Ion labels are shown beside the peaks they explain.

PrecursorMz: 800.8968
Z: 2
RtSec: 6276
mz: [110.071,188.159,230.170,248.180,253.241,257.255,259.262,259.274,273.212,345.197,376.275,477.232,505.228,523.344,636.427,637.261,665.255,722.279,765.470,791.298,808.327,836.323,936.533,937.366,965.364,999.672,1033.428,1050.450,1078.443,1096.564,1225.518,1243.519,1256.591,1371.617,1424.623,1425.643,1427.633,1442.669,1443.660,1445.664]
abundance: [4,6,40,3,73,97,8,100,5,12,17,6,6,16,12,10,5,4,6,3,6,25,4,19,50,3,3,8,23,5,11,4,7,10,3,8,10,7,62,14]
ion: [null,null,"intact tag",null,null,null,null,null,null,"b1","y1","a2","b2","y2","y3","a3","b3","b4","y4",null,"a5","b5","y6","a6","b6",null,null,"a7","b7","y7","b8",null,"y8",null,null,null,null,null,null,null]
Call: (tmt)-DC(cam)C(cam)GNELFK(tmt) - very strong, 99%
Modifications: a TMT 6/10/11-plex tag on the N-terminus, carbamidomethylation on C2, carbamidomethylation on C3 and a TMT 6/10/11-plex tag on K9
Molecular formula: C62[13C]8H111N15[15N]2O21S2
Calculated monoisotopic mass: 1599.7791 Da
Matched intensity: 41%
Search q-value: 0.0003
Organism: Mytilus galloprovincialis
Order not fixed by the main ion series: none

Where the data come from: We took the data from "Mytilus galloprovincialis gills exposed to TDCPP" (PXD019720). Sample origin: Mytilus galloprovincialis. The sample: run type: fraction series; material: gills; mixed conditions: control, solvent control (acetone) and TDCPP 10 µg/L at 7 and 28 days; extract: high pH reversed-phase peptide fraction; fraction: fraction 4. Protein digestion was performed with trypsin. Source instrument: LTQ Orbitrap Elite.